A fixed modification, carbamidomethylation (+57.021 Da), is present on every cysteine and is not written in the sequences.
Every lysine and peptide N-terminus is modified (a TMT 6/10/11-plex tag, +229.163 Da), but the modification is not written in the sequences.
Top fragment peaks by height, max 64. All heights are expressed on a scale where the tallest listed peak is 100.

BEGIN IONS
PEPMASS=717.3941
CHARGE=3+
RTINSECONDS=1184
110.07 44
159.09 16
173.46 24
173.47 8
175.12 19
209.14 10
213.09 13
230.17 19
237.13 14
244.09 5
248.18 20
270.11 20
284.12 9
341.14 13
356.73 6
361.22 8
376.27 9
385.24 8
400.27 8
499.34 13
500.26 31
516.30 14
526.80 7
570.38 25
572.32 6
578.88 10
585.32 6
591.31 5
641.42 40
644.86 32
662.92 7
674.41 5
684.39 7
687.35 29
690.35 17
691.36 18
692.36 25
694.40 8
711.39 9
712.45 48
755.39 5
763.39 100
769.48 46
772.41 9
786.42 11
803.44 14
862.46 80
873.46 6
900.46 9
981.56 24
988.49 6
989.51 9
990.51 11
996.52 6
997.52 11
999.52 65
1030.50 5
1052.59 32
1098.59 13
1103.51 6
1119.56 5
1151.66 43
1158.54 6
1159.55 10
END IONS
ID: GLVAAAGPDAVHVATTESVR [firm]
Modifications: only the fixed ones; Monoisotopic mass: 2149.1694 Da; Mass error: -4.2 ppm; Share of listed intensity explained: 72%; Bond coverage: 15 of 19; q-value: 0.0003; From protein: Nucleoporin NUP159 (NUP159, G0SBS8); Organism: Chaetomium thermophilum; Neutral mass: 2149.160 Da; Stretches of unproven order: G1-L2, P8-D9, T16-E17, S18-V19
Fragment ions: y7 (763.39), y8 (862.46), y9 (999.52), b6 (712.45), b7 (769.48), H immonium (110.07), b11 (1151.66), b5 (641.42), b10 (1052.59), b12²⁺ (644.86), y9²⁺ (500.26), y6 (692.36), b4 (570.38), b9 (981.56), int(GPD) (270.11), y1 (175.12), intact tag (230.17), y13²⁺ (691.36), int(VH) (237.13), int(AGPD) (341.14), y10 (1098.59), int(PD) (213.09), b3 (499.34), int(VH-CO) (209.14), int(PDA) (284.12), p-H2O³⁺ (711.39), b13²⁺ (694.40), b2 (400.27), y3 (361.22), y11²⁺ (585.32), y15²⁺ (755.39), y5 (591.31)

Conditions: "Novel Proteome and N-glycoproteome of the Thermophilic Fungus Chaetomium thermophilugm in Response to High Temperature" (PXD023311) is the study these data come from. Sample origin: Thermochaetoides thermophila. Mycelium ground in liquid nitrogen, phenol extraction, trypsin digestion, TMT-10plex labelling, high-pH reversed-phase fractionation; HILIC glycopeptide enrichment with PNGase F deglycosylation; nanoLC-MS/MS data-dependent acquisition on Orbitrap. The peptides result from digestion with trypsin. Data were collected with HCD fragmentation on Q Exactive Plus.